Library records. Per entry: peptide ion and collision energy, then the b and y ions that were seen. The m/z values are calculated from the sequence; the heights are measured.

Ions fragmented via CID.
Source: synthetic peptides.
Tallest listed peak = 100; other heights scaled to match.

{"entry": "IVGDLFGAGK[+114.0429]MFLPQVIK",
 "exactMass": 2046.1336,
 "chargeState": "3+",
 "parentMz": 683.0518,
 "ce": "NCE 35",
 "msms": [[917.998, 100, "y16^2"], [584.377, 35, "y5"], [967.532, 20, "y17^2"], [844.529, 17, "y7"], [775.432, 15, "y13^2"], [702.382, 14, "b7"], [831.974, 14, "y14^2"], [645.361, 12, "b6"], [697.461, 12, "y6"], [975.570, 10, "y8"], [213.160, 8, "b2"], [637.868, 8, "y10^2"], [773.419, 6, "b8"], [889.487, 6, "y15^2"], [385.208, 4, "b4"], [498.292, 4, "b5"], [609.357, 4, "y9^2"], [488.288, 3, "y8^2"], [536.793, 3, "b10^2"], [732.389, 3, "b13^2"], [894.479, 3, "b16^2"], [602.313, 2, "b11^2"], [673.387, 2, "y11^2"], [830.441, 2, "b9"], [1072.579, 2, "b10"], [260.197, 1, "y2"], [487.324, 1, "y4"], [1274.729, 1, "y10"]]}

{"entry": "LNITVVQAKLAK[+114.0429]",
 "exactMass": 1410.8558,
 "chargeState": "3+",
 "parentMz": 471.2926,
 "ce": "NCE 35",
 "msms": [[536.330, 100, "y9^2"], [592.872, 81, "y10^2"], [228.134, 52, "b2"], [649.893, 39, "y11^2"], [436.272, 38, "y7^2"], [261.156, 23, "y1"], [485.806, 20, "y8^2"], [341.218, 17, "b3"], [576.361, 15, "b11^2"], [644.409, 12, "y5"], [445.277, 11, "y3"], [541.334, 11, "b5"], [386.737, 10, "y6^2"], [772.468, 9, "y6"], [640.403, 8, "b6"], [332.193, 6, "y2"], [573.372, 5, "y4"], [442.266, 4, "b4"], [871.536, 4, "y7"], [322.708, 2, "y5^2"], [484.300, 1, "b9^2"], [839.499, 1, "b8"]]}

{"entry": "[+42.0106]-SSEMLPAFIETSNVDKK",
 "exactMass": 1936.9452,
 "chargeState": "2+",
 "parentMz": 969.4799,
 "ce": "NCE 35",
 "msms": [[1348.711, 100, "y12"], [477.165, 26, "b4"], [674.859, 22, "y12^2"], [905.407, 20, "b8"], [346.124, 17, "b3"], [1033.552, 14, "y9"], [920.468, 13, "y8"], [590.249, 11, "b5"], [904.959, 10, "y16^2"], [1180.621, 9, "y10"], [791.426, 8, "y7"], [731.401, 7, "y13^2"], [1461.795, 7, "y13"], [1251.658, 5, "y11"], [690.378, 4, "y6"], [861.443, 4, "y15^2"], [758.339, 3, "b7"], [796.921, 3, "y14^2"], [896.427, 3, "b16^2"], [1018.491, 3, "b9"], [1548.725, 3, "b14"], [390.235, 2, "y3"], [489.303, 2, "y4"], [603.346, 2, "y5"], [687.302, 2, "b6"], [1248.582, 2, "b11"], [1592.835, 2, "y14"], [626.333, 1, "y11^2"], [1791.847, 1, "b16"], [1808.910, 1, "y16"]]}

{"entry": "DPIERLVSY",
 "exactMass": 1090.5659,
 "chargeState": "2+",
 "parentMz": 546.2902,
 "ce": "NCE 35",
 "msms": [[823.467, 100, "b7"], [269.113, 59, "y2"], [455.214, 26, "b4"], [910.499, 24, "b8"], [766.409, 21, "y6"], [182.081, 19, "y1"], [724.399, 11, "b6"], [412.237, 9, "b7^2"], [637.367, 9, "y5"], [440.250, 8, "y7^2"], [488.777, 8, "y8^2"], [879.493, 8, "y7"], [326.171, 6, "b3"], [611.315, 5, "b5"], [213.087, 3, "b2"], [368.182, 3, "y3"], [362.703, 2, "b6^2"], [481.266, 2, "y4"]]}

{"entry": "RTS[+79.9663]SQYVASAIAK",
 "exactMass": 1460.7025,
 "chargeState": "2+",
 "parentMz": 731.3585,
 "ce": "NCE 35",
 "msms": [[1037.563, 100, "y10"], [560.340, 78, "y6"], [902.377, 60, "b7"], [1244.567, 60, "b11"], [659.409, 48, "y7"], [489.303, 41, "y5"], [822.472, 40, "y8"], [803.308, 38, "b6"], [1204.561, 36, "y11"], [973.414, 34, "b8"], [1315.604, 33, "b12"], [1131.483, 30, "b10"], [258.156, 27, "b2"], [402.271, 27, "y4"], [640.245, 26, "b5"], [218.150, 23, "y2"], [331.234, 21, "y3"], [451.692, 20, "b7^2"], [622.787, 17, "b11^2"], [530.727, 15, "b9^2"], [566.245, 12, "b10^2"], [950.531, 10, "y9"], [487.211, 9, "b8^2"], [425.154, 7, "b3"], [658.306, 6, "b12^2"], [512.186, 5, "b4"], [1060.446, 5, "b9"], [1305.609, 4, "y12"], [602.784, 3, "y11^2"], [280.674, 2, "y6^2"], [519.285, 1, "y10^2"], [653.308, 1, "y12^2"]]}

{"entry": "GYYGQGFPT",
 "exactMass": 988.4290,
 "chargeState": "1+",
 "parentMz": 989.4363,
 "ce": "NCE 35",
 "msms": [[769.352, 100, "y7"], [606.288, 51, "y6"], [626.257, 38, "b6"], [421.208, 32, "y4"], [569.235, 22, "b5"], [549.267, 18, "y5"], [364.187, 14, "y3"], [441.177, 10, "b4"], [384.155, 6, "b3"]]}

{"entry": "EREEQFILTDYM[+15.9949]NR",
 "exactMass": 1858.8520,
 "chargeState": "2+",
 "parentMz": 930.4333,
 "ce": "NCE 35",
 "msms": [[1261.606, 100, "b10"], [599.261, 65, "y4"], [865.912, 25, "y13^2"], [544.236, 10, "b4"], [1316.630, 10, "y10"], [815.335, 5, "y6"], [1045.531, 5, "b8"]]}

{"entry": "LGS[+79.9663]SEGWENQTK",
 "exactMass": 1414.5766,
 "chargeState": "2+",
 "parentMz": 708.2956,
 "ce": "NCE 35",
 "msms": [[862.405, 100, "y7"], [619.305, 91, "y5"], [490.262, 48, "y4"], [805.384, 25, "y6"], [991.448, 22, "y8"], [1078.480, 19, "y9"], [611.207, 13, "b6"], [554.186, 11, "b5"], [623.243, 11, "y10^2"], [338.111, 10, "b3"], [376.219, 10, "y3"], [248.160, 9, "y2"], [1168.431, 5, "b10"], [496.228, 4, "y8^2"], [1269.478, 4, "b11"], [403.196, 3, "y6^2"], [797.287, 3, "b7"], [926.329, 3, "b8"], [425.143, 2, "b4"], [431.706, 2, "y7^2"], [539.744, 2, "y9^2"], [1040.372, 2, "b9"], [1245.478, 2, "y10"], [1302.500, 2, "y11"]]}

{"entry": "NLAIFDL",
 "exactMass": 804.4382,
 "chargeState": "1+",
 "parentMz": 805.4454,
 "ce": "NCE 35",
 "msms": [[674.351, 100, "b6"], [412.255, 86, "b4"], [559.324, 73, "b5"], [299.171, 71, "b3"], [507.281, 33, "y4"], [578.318, 17, "y5"], [228.134, 10, "b2"], [394.197, 8, "y3"], [691.403, 3, "y6"], [247.129, 2, "y2"]]}

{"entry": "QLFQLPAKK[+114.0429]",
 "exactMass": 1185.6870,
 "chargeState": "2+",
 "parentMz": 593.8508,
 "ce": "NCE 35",
 "msms": [[557.341, 100, "y4"], [670.425, 19, "y5"], [389.218, 17, "b3"], [926.546, 16, "b8"], [630.361, 15, "b5"], [261.156, 12, "y1"], [798.483, 12, "y6"], [945.552, 12, "y7"], [529.821, 11, "y8^2"], [473.279, 8, "y7^2"], [460.288, 6, "y3"], [517.277, 6, "b4"], [242.150, 5, "b2"], [727.414, 5, "b6"], [1058.636, 2, "y8"], [463.777, 1, "b8^2"]]}

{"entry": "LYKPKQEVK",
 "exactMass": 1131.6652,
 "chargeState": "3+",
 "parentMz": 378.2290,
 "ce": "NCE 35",
 "msms": [[510.298, 100, "y8^2"], [428.766, 41, "y7^2"], [444.253, 18, "b7^2"], [246.181, 17, "y2"], [728.430, 10, "y6"], [277.155, 6, "b2"], [364.719, 6, "y6^2"], [502.302, 5, "b4"], [503.282, 4, "y4"], [147.113, 3, "y1"], [493.787, 3, "b8^2"], [252.145, 2, "y4^2"], [316.192, 2, "y5^2"], [630.397, 2, "b5"]]}

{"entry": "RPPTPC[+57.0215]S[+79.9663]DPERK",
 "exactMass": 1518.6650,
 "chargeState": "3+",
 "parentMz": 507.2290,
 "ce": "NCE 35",
 "msms": [[265.158, 100, "y4^2"], [496.189, 91, "b8^2"], [486.186, 47, "y7^2"], [633.763, 36, "y10^2"], [438.675, 35, "b7^2"], [452.262, 32, "b4"], [254.161, 22, "b2"], [303.214, 22, "y2"], [609.236, 22, "b10^2"], [529.309, 16, "y4"], [322.672, 12, "y5^2"], [432.257, 11, "y3"], [585.236, 11, "y9^2"], [534.713, 10, "y8^2"], [682.289, 10, "y11^2"], [687.287, 10, "b11^2"], [355.176, 8, "b6^2"], [991.370, 7, "b8"], [406.171, 5, "y6^2"], [644.336, 5, "y5"], [275.161, 4, "b5^2"], [544.715, 4, "b9^2"], [351.214, 3, "b3"], [709.345, 3, "b6"], [216.632, 2, "y3^2"], [226.634, 2, "b4^2"], [549.314, 2, "b5"], [176.111, 1, "b3^2"], [811.335, 1, "y6"]]}

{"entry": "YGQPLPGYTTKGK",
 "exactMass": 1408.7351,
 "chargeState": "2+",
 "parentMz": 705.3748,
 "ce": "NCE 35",
 "msms": [[1061.599, 100, "y10"], [851.462, 69, "y8"], [603.811, 42, "b11^2"], [697.388, 34, "y6"], [1206.615, 25, "b11"], [559.287, 22, "b5"], [531.303, 21, "y10^2"], [349.151, 15, "b3"], [377.708, 13, "y7^2"], [623.843, 9, "y12^2"], [332.229, 6, "y3"], [595.332, 6, "y11^2"], [656.340, 5, "b6"], [964.546, 5, "y9"], [426.235, 4, "y8^2"], [754.409, 4, "y7"], [204.134, 3, "y2"], [221.092, 3, "b2"], [534.325, 3, "y5"], [632.322, 3, "b12^2"], [876.425, 3, "b8"], [433.277, 2, "y4"], [446.203, 2, "b4"], [482.777, 2, "y9^2"], [1263.637, 1, "b12"]]}